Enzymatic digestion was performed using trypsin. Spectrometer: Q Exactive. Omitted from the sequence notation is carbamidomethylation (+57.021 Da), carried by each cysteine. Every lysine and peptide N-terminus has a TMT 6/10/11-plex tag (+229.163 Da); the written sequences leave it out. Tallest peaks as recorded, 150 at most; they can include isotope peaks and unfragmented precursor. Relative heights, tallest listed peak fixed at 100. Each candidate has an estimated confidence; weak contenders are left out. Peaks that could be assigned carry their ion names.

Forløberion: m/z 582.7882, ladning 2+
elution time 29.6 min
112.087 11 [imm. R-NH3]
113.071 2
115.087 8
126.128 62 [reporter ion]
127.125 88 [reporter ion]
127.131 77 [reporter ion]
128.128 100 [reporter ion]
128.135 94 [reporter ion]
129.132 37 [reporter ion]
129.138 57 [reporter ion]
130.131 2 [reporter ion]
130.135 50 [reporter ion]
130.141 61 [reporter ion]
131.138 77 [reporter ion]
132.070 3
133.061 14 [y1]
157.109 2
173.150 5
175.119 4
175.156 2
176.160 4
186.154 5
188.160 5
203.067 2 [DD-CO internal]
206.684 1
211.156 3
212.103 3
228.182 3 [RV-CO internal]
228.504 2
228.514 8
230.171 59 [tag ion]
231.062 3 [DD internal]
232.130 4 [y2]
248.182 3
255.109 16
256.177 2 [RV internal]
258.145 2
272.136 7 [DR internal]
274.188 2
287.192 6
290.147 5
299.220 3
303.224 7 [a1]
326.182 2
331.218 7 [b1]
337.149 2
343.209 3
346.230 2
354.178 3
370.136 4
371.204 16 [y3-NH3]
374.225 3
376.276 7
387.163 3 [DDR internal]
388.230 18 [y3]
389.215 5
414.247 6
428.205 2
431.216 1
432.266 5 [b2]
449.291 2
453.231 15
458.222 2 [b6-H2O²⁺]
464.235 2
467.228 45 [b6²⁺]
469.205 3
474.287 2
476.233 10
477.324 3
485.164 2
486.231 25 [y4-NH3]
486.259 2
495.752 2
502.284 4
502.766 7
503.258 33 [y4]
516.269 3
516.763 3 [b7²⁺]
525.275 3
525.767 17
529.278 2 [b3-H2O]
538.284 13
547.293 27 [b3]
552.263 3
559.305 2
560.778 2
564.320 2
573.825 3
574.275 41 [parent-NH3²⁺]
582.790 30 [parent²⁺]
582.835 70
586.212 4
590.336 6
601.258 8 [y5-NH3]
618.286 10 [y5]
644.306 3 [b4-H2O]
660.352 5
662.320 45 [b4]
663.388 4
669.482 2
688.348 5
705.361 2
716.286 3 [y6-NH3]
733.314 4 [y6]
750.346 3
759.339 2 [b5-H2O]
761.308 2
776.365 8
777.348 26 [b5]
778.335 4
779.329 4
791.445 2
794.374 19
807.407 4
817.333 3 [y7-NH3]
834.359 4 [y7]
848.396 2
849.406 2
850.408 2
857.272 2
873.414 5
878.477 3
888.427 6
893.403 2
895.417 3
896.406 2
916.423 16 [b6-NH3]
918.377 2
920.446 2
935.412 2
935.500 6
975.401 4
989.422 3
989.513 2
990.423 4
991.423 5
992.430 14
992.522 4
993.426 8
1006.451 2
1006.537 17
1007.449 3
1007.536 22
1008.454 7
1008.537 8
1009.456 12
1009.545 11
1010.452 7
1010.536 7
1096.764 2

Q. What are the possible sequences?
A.
1. TTDDDRVN (0.99)

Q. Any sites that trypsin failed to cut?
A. 1, after R6.

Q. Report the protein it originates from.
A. 1,3-beta-glucan synthase component FKS1 (FKS1, P38631), residues 1590 to 1597.